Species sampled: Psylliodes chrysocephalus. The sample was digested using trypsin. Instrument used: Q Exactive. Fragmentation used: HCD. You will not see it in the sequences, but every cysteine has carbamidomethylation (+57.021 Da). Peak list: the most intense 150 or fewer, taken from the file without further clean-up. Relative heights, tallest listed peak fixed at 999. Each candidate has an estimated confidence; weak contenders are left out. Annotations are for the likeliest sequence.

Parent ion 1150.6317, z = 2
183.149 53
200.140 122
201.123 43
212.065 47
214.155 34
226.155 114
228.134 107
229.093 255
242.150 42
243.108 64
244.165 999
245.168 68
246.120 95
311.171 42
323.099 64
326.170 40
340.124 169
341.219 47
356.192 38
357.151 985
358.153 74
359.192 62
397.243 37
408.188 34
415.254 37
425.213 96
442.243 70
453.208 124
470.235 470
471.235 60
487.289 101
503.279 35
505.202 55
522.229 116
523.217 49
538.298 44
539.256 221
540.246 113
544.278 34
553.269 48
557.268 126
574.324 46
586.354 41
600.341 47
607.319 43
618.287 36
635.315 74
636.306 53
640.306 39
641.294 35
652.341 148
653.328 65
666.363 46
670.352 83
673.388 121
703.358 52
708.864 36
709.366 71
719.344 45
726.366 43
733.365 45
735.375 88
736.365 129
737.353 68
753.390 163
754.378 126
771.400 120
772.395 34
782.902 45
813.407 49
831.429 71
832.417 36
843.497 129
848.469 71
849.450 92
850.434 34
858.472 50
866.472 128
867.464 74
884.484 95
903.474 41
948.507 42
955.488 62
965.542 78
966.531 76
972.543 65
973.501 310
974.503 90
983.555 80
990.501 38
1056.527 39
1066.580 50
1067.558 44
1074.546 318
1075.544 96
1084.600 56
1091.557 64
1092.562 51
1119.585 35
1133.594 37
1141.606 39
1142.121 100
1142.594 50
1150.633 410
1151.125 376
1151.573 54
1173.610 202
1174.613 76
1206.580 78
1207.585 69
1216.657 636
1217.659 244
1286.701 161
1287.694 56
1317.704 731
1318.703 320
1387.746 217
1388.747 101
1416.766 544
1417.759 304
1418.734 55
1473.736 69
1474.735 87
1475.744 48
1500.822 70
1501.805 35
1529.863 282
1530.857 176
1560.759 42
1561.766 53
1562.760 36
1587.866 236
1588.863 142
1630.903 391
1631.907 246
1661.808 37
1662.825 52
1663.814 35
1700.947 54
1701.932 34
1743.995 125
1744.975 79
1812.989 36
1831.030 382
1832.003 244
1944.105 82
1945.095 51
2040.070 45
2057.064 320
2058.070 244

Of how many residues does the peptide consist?
Peptide length = 21 residues.

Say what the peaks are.
244.165 is y2; 359.192 is y3; 487.289 is y4; 586.354 is y5; 673.388 is y6; 843.497 is y8; 972.543 is y9; 1216.657 is y11; 1317.704 is y12; 1416.766 is y13; 1529.863 is y14; 1630.903 is y15; 1743.995 is y16; 1831.030 is y17; 1944.105 is y18; 229.093 is b2; 357.151 is b3; 470.235 is b4; 557.268 is b5; 670.352 is b6; 771.400 is b7; 884.484 is b8; 983.555 is b9; 1084.600 is b10; 226.155 is y2-H2O; 212.065 is b2-NH3; 340.124 is b3-NH3; 453.208 is b4-NH3; 539.256 is b5-H2O; 540.246 is b5-NH3; 652.341 is b6-H2O; 653.328 is b6-NH3; 753.390 is b7-H2O; 754.378 is b7-NH3; 866.472 is b8-H2O; 867.464 is b8-NH3; 965.542 is b9-H2O; 966.531 is b9-NH3; 1066.580 is b10-H2O; 2040.070 is b19-NH3; 442.243 is a4; 1142.121 is prec-NH3^2+; 1150.633 is prec^2+; 201.123 is int(IS); 214.155 is int(QI-CO); 242.150 is int(QI); 243.108 is int(NQ); 356.192 is int(NQI); 415.254 is int(ISLT); 544.278 is int(PFEGL); 245.168 is y2 M+1; 358.153 is b3 M+1; 471.235 is b4 M+1; 1151.125 is prec^2+ M+1; 1217.659 is y11 M+1; 1318.703 is y12 M+1; 1417.759 is y13 M+1; 1530.857 is y14 M+1; 1631.907 is y15 M+1; 1945.095 is y18 M+1

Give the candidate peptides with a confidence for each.
NNQISLTLVTPFEGLSVKDPK (99%)